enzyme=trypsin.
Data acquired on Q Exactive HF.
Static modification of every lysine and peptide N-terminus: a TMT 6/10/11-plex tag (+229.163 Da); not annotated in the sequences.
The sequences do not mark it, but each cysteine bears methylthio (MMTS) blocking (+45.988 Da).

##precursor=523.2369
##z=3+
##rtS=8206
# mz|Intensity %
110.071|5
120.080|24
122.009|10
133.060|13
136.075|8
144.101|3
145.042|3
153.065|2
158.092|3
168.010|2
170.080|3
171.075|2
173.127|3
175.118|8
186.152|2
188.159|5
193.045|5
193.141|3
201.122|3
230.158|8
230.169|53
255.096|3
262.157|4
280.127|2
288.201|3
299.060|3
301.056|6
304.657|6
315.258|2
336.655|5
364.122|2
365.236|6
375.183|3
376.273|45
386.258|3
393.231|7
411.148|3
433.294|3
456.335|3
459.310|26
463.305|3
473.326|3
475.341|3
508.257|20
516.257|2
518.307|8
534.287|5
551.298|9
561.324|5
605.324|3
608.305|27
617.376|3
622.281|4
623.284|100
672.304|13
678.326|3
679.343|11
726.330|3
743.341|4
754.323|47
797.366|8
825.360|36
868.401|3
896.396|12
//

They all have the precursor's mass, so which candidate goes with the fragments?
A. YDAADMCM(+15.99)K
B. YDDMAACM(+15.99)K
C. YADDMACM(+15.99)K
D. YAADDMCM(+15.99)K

Answer: B
The number of matched b and y ions is 7 for A, 11 for B, 8 for C and 6 for D.

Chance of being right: 0.99
Labelled peaks:
376.273: y1
262.157: y2++
672.304: y3
336.655: y3++
743.341: y4
393.231: b1
508.257: b2
623.284: b3
754.323: b4
825.360: b5
896.396: b6
459.310: y2-CH4SO
230.158: y2-CH4SO++
608.305: y3-CH4SO
304.657: y3-CH4SO++
679.343: y4-CH4SO
365.236: a1
726.330: a4
797.366: a5
868.401: a6
136.075: Y immonium
230.169: intact tag